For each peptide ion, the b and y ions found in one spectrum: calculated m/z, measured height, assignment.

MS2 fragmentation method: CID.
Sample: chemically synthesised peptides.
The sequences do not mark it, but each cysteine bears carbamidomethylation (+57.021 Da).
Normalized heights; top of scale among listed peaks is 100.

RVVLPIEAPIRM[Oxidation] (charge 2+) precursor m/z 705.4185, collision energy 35
355.245 3.0 <b(3)>
404.258 1.0 <b(7)²⁺>
423.231 1.0 <y(7)²⁺>
439.777 2.0 <b(8)²⁺>
468.329 14.0 <b(4)>
532.291 3.0 <y(4)>
565.382 1.0 <b(5)>
603.328 44.0 <y(5)>
622.896 69.0 <b(11)²⁺>
678.466 8.0 <b(6)>
807.509 100.0 <b(7)>
878.546 38.0 <b(8)>
942.508 9.0 <y(8)>
1055.592 3.0 <y(9)>
1088.683 8.0 <b(10)>
1154.660 2.0 <y(10)>
1244.784 1.0 <b(11)>
1253.729 7.0 <y(11)>

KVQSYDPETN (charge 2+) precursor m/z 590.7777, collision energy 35
228.171 3.0 <b(2)>
234.108 24.0 <y(2)>
356.229 23.0 <b(3)>
363.151 2.0 <y(3)>
443.261 17.0 <b(4)>
460.204 96.0 <y(4)>
474.227 3.0 <b(8)²⁺>
524.751 36.0 <b(9)²⁺>
575.231 72.0 <y(5)>
606.325 67.0 <b(5)>
721.352 100.0 <b(6)>
738.294 6.0 <y(6)>
818.404 2.0 <b(7)>
825.326 29.0 <y(7)>
947.447 54.0 <b(8)>
953.385 5.0 <y(8)>
1048.495 59.0 <b(9)>
1052.453 2.0 <y(9)>

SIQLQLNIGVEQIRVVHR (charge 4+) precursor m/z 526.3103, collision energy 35
201.123 9.8 <b(2)>
329.182 8.2 <b(3)>
379.228 3.3 <y(9)³⁺>
390.254 3.3 <y(6)²⁺>
398.235 9.8 <y(10)³⁺>
435.930 11.5 <y(11)³⁺>
442.266 11.5 <b(4)>
454.283 4.9 <y(7)²⁺>
473.944 13.1 <y(12)³⁺>
510.315 6.6 <y(4)>
511.639 32.8 <y(13)³⁺>
518.804 37.7 <y(8)²⁺>
554.325 4.9 <y(14)³⁺>
568.338 26.2 <y(9)²⁺>
570.325 9.8 <b(5)>
592.020 26.2 <y(15)³⁺>
596.849 100.0 <y(10)²⁺>
634.706 93.5 <y(16)³⁺>
653.391 32.8 <y(11)²⁺>
666.416 1.6 <y(5)>
683.409 8.2 <b(6)>
710.413 13.1 <y(12)²⁺>
766.955 1.6 <y(13)²⁺>
779.500 1.6 <y(6)>
797.452 19.7 <b(7)>
951.555 1.6 <y(16)²⁺>

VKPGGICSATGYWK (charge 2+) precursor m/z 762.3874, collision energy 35
325.223 1.0 <b(3)>
333.192 1.0 <y(2)>
553.277 1.0 <y(4)>
648.806 100.0 <y(12)²⁺>
654.325 1.0 <y(5)>
712.853 5.0 <y(13)²⁺>
725.362 1.0 <y(6)>
812.394 2.0 <y(7)>
972.424 6.0 <y(8)>
1142.530 2.0 <y(10)>
1191.583 2.0 <b(12)>
1199.551 2.0 <y(11)>
1296.604 24.0 <y(12)>

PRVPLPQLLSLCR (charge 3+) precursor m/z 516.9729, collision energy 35
175.119 3.0 <y(1)>
254.161 1.0 <b(2)>
268.136 2.0 <y(4)²⁺>
282.187 2.0 <b(5)²⁺>
324.679 11.0 <y(5)²⁺>
330.713 7.0 <b(6)²⁺>
335.150 14.0 <y(2)>
353.230 3.0 <b(3)>
381.221 14.0 <y(6)²⁺>
394.742 43.0 <b(7)²⁺>
445.250 1.0 <y(7)²⁺>
448.234 30.0 <y(3)>
450.282 3.0 <b(4)>
451.285 99.0 <b(8)²⁺>
493.776 82.0 <y(8)²⁺>
507.827 87.0 <b(9)²⁺>
535.266 100.0 <y(4)>
551.343 35.0 <b(10)²⁺>
563.366 46.0 <b(5)>
598.845 8.0 <y(10)²⁺>
607.885 10.0 <b(11)²⁺>
648.350 73.0 <y(5)>
660.419 8.0 <b(6)>
687.900 8.0 <b(12)²⁺>
726.429 1.0 <y(12)²⁺>
761.434 24.0 <y(6)>
788.478 16.0 <b(7)>
889.492 4.0 <y(7)>
901.562 11.0 <b(8)>

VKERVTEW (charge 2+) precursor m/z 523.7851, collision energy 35
205.097 29.4 <y(1)>
228.171 10.6 <b(2)>
334.140 4.7 <y(2)>
357.213 16.5 <b(3)>
421.740 87.1 <b(7)²⁺>
435.187 5.9 <y(3)>
474.251 76.5 <y(7)²⁺>
513.314 8.2 <b(4)>
612.383 20.0 <b(5)>
690.357 21.2 <y(5)>
713.430 23.5 <b(6)>
819.400 100.0 <y(6)>
842.473 85.9 <b(7)>
947.495 3.5 <y(7)>

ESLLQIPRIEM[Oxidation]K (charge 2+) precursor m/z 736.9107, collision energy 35
294.148 12.0 <y(2)>
330.166 7.0 <b(3)>
395.218 1.0 <y(6)²⁺>
423.191 4.0 <y(3)>
443.250 6.0 <b(4)>
515.789 4.0 <y(8)²⁺>
536.275 8.0 <y(4)>
571.309 10.0 <b(5)>
572.331 15.0 <y(9)²⁺>
590.340 1.0 <b(10)²⁺>
628.873 12.0 <y(10)²⁺>
663.858 4.0 <b(11)²⁺>
672.389 21.0 <y(11)²⁺>
684.393 9.0 <b(6)>
692.376 5.0 <y(5)>
789.429 100.0 <y(6)>
902.513 43.0 <y(7)>
937.547 3.0 <b(8)>
1030.571 35.0 <y(8)>
1050.631 7.0 <b(9)>
1143.655 6.0 <y(9)>
1179.673 28.0 <b(10)>
1326.709 5.0 <b(11)>

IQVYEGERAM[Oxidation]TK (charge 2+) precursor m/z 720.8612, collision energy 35
242.150 77.8 <b(2)>
341.218 55.6 <b(3)>
466.233 11.1 <y(4)>
504.282 11.1 <b(4)>
550.756 22.2 <y(9)²⁺>
600.290 100.0 <y(10)²⁺>
622.334 44.4 <y(5)>
633.324 11.1 <b(5)>
664.319 44.4 <y(11)²⁺>
690.346 22.2 <b(6)>
808.398 77.8 <y(7)>
819.388 22.2 <b(7)>
937.441 44.4 <y(8)>
975.489 22.2 <b(8)>
1046.526 22.2 <b(9)>
1100.504 88.9 <y(9)>
1193.562 22.2 <b(10)>
1199.573 88.9 <y(10)>

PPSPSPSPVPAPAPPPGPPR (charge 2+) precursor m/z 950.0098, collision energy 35
282.145 5.0 <b(3)>
369.224 5.0 <y(3)>
379.198 2.0 <b(4)>
466.230 8.0 <b(5)>
523.299 7.0 <y(5)>
527.296 6.0 <y(11)²⁺>
563.282 3.0 <b(6)>
620.352 9.0 <y(6)>
625.356 2.0 <y(13)²⁺>
650.314 9.0 <b(7)>
717.404 78.0 <y(7)>
747.367 1.0 <b(8)>
760.915 5.0 <y(16)²⁺>
788.441 5.0 <y(8)>
809.441 33.0 <y(17)²⁺>
846.436 28.0 <b(9)>
852.957 13.0 <y(18)²⁺>
885.494 40.0 <y(9)>
901.483 42.0 <y(19)²⁺>
956.531 2.0 <y(10)>
1014.525 9.0 <b(11)>
1053.584 100.0 <y(11)>
1152.652 5.0 <y(12)>
1182.615 29.0 <b(13)>
1249.705 38.0 <y(13)>
1279.668 3.0 <b(14)>
1336.737 6.0 <y(14)>
1376.721 1.0 <b(15)>
1433.790 31.0 <y(15)>
1520.822 3.0 <y(16)>
1530.795 3.0 <b(17)>
1617.875 16.0 <y(17)>
1704.907 5.0 <y(18)>

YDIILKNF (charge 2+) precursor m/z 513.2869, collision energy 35
166.086 38.0 <y(1)>
279.098 19.0 <b(2)>
280.129 9.0 <y(2)>
373.726 2.0 <b(6)²⁺>
374.242 5.0 <y(6)²⁺>
392.182 19.0 <b(3)>
408.224 18.0 <y(3)>
430.747 100.0 <b(7)²⁺>
431.755 2.0 <y(7)²⁺>
505.266 16.0 <b(4)>
521.308 19.0 <y(4)>
618.350 13.0 <b(5)>
634.392 29.0 <y(5)>
746.445 6.0 <b(6)>
747.476 29.0 <y(6)>
860.488 45.0 <b(7)>
862.503 3.0 <y(7)>

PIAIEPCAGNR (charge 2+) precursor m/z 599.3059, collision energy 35
211.144 13.0 <b(2)>
282.181 26.0 <b(3)>
337.656 1.0 <y(6)²⁺>
346.183 3.0 <y(3)>
395.265 17.0 <b(4)>
417.220 2.0 <y(4)>
494.237 2.0 <y(9)²⁺>
524.308 48.0 <b(5)>
550.779 2.0 <y(10)²⁺>
577.251 5.0 <y(5)>
674.304 100.0 <y(6)>
803.346 57.0 <y(7)>
852.428 2.0 <b(8)>
916.431 27.0 <y(8)>
987.468 59.0 <y(9)>
1023.493 1.0 <b(10)>
1100.552 3.0 <y(10)>

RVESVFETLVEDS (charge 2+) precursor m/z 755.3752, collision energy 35
350.119 12.5 <y(3)>
449.188 12.5 <y(4)>
472.251 4.2 <b(4)>
474.743 12.5 <b(8)²⁺>
531.285 20.8 <b(9)²⁺>
562.272 12.5 <y(5)>
571.320 33.3 <b(5)>
580.819 45.8 <b(10)²⁺>
645.340 54.2 <b(11)²⁺>
663.320 20.8 <y(6)>
702.854 100.0 <b(12)²⁺>
718.388 54.2 <b(6)>
792.362 8.3 <y(7)>
847.431 25.0 <b(7)>
939.431 20.8 <y(8)>
948.479 20.8 <b(8)>
1061.563 58.3 <b(9)>
1160.631 66.7 <b(10)>
1289.674 12.5 <b(11)>

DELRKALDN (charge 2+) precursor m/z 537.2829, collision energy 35
245.077 8.0 <b(2)>
248.088 6.0 <y(2)>
280.656 2.0 <y(5)²⁺>
357.201 2.0 <b(6)²⁺>
358.161 5.0 <b(3)>
361.172 3.0 <y(3)>
413.743 14.0 <b(7)²⁺>
415.248 37.0 <y(7)²⁺>
432.209 2.0 <y(4)>
471.256 100.0 <b(8)²⁺>
479.769 80.0 <y(8)²⁺>
514.262 14.0 <b(4)>
560.304 3.0 <y(5)>
642.357 6.0 <b(5)>
713.394 8.0 <b(6)>
716.405 4.0 <y(6)>
826.478 18.0 <b(7)>
829.489 4.0 <y(7)>
941.505 4.0 <b(8)>